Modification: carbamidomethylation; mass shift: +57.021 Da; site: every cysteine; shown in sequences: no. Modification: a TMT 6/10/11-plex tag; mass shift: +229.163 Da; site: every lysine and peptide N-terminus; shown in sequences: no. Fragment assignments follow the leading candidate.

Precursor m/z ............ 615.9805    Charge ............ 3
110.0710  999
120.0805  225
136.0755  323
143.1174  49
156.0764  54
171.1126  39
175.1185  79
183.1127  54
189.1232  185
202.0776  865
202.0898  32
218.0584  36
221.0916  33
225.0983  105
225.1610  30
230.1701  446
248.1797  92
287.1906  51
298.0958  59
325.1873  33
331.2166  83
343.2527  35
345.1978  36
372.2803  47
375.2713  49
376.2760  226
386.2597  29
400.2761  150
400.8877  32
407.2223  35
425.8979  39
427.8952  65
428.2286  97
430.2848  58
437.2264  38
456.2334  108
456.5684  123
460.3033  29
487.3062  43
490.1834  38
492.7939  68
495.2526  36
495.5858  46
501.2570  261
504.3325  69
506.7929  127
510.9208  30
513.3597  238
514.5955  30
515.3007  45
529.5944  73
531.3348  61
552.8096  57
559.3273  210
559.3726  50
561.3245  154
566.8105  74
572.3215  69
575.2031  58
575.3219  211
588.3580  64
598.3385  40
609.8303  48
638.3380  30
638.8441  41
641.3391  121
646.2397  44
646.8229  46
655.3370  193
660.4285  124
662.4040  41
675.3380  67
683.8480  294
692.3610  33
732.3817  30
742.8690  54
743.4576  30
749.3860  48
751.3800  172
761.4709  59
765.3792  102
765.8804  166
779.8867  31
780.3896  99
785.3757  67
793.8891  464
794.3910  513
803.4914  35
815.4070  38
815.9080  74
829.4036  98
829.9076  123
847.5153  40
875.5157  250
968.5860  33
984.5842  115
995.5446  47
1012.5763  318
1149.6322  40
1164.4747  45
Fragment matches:
y2	189.1232
b1	287.1906
b2	400.2761
b3	513.3597
b4	660.4285
b5	761.4709
b6	875.5157
b7	1012.5763
b7 2+	506.7929
b8	1149.6322
b8 2+	575.3219
b9 2+	655.3370
b10 2+	683.8480
b11 2+	765.3792
b12 2+	793.8891
b13 2+	829.4036
y2-H2O	171.1126
b5-H2O	743.4576
b7-NH3	995.5446
b8-NH3 2+	566.8105
b9-NH3 2+	646.8229
b10-NH3 2+	675.3380
b12-NH3 2+	785.3757
a2	372.2803
a7	984.5842
internal CG	218.0584
internal GY	221.0916
internal HC	298.0958
imm(H)	110.0710
imm(F)	120.0805
imm(Y)	136.0755
whole tag	230.1701
b11 2+ 13C	765.8804
b12 2+ 13C	794.3910
b13 2+ 13C	829.9076
Top hit: GLIFTNHHCGYGAVA
P(correct): 99%
Other possibilities: none
Chemical formula: C80[13C]4H125N22[15N]O22S | Calculated monoisotopic mass: 1844.9195 Da | Precursor mass error: +0.1 ppm | Explained intensity: 56% | Precursor neutral mass: 1844.920 Da | Residues the ladder does not order: V14-A15

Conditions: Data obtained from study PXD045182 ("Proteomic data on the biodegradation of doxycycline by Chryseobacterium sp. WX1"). Taxonomy: Chryseobacterium sp. P567. The protein sample was treated with trypsin for digestion. The instrument in this experiment was Orbitrap Exploris 480; ions were fragmented by HCD.